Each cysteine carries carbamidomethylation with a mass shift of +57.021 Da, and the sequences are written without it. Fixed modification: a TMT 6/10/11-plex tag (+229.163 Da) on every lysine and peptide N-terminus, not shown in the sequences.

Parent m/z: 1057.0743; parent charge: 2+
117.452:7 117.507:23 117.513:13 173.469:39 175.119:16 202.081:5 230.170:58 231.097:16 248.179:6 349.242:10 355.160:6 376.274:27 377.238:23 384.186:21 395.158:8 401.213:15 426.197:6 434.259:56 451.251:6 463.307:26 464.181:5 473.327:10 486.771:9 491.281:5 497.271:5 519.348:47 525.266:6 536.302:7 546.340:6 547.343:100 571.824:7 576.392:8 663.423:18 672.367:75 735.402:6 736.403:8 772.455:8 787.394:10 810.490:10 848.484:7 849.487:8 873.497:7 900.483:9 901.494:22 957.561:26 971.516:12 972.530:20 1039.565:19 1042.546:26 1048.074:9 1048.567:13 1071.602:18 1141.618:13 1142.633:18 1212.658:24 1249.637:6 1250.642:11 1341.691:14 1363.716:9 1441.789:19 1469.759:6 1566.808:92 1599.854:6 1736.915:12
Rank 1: FGLPQEAVAALDSALPER
Certainty: very strong
Alternatives: none
Mods: only the fixed ones
Formula: C92[13C]4H154N23[15N]O29
Error: -3.7 ppm
Intensity explained: 69%
Backbone bonds with an ion: 15 of 17
Protein: SAP domain-containing protein (CTHT_0068190, G0SH02)
Protein's organism: Chaetomium thermophilum
Order not fixed by the main ion series: S13-A14, P16-E17
Labelled peaks: 175.119 is y1; 401.213 is y3; 672.367 is y6; 787.394 is y7; 900.483 is y8; 971.516 is y9; 1042.546 is y10; 1141.618 is y11; 1212.658 is y12; 1341.691 is y13; 1469.759 is y14; 1566.808 is y15; 1736.915 is y17; 377.238 is b1; 434.259 is b2; 547.343 is b3; 772.455 is b5; 901.494 is b6; 972.530 is b7; 1071.602 is b8; 1142.633 is b9; 1441.789 is b12; 1599.854 is b14; 384.186 is y3-NH3; 497.271 is y4-NH3; 349.242 is a1; 519.348 is a3; 873.497 is a6; 1048.074 is parent-H2O++; 1048.567 is parent-NH3++; 355.160 is PQE internal; 426.197 is PQEA internal; 525.266 is PQEAV internal; 230.170 is tag ion

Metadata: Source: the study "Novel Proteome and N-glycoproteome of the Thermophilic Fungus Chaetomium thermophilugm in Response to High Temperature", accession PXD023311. The biological material was derived from Thermochaetoides thermophila. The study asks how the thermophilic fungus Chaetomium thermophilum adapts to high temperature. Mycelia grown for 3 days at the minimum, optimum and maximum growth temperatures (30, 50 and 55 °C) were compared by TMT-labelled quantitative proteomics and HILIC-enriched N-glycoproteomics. Sample details: strain: CGMCC 3.17990; material: mycelium; medium: CCM medium; time: 3 days growth; temperature: 30, 50 and 55 °C mixed in one TMT set; fraction: 4. Proteins were proteolysed with trypsin. The mass spectrometer used was Q Exactive Plus, with HCD as the fragmentation method.